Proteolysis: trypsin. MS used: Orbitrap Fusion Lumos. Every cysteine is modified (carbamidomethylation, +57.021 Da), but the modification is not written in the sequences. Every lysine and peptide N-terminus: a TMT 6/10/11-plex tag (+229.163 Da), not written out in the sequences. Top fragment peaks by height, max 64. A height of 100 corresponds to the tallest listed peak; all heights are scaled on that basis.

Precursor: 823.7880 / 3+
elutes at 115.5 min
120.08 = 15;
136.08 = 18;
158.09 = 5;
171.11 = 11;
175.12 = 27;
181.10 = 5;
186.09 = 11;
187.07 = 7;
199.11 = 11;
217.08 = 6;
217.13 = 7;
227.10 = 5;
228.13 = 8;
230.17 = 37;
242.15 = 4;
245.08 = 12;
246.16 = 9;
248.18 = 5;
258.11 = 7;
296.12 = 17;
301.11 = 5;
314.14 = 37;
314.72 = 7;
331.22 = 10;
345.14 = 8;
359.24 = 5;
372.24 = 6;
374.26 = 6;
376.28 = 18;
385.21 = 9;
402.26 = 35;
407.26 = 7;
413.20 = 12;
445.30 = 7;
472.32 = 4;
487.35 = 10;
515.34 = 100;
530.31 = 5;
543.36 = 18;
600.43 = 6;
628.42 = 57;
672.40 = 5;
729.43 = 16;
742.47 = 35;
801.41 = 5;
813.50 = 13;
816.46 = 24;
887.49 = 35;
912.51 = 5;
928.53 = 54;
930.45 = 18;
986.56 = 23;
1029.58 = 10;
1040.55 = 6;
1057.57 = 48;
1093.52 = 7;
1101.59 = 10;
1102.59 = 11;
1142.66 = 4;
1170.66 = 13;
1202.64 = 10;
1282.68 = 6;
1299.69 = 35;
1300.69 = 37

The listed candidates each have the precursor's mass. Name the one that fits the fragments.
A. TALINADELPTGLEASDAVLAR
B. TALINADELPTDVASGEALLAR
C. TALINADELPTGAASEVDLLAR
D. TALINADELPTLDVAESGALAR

Candidate B.

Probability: 0.99
Ions assigned:
175.12 y1
246.16 y2
359.24 y3
472.32 y4
543.36 y5
672.40 y6
729.43 y7
816.46 y8
887.49 y9
986.56 y10
1101.59 y11
1202.64 y12
1299.69 y13
331.22 b1
402.26 b2
515.34 b3
628.42 b4
742.47 b5
813.50 b6
928.53 b7
1057.57 b8
1170.66 b9
158.09 y1-NH3
1282.68 y13-NH3
1040.55 b8-NH3
374.26 a2
487.35 a3
600.43 a4
1029.58 a8
1142.66 a9
171.11 int(VA)
181.10 int(PT-H2O)
186.09 int(NA)
187.07 int(AD)
199.11 int(PT)
217.08 int(TD)
228.13 int(IN)
245.08 int(DE)
258.11 int(GEA)
296.12 int(PTD-H2O)
301.11 int(NAD)
314.14 int(PTD)
345.14 int(ASGE)
413.20 int(PTDV)
230.17 tag ion
1102.59 y11 iso1
1300.69 y13 iso1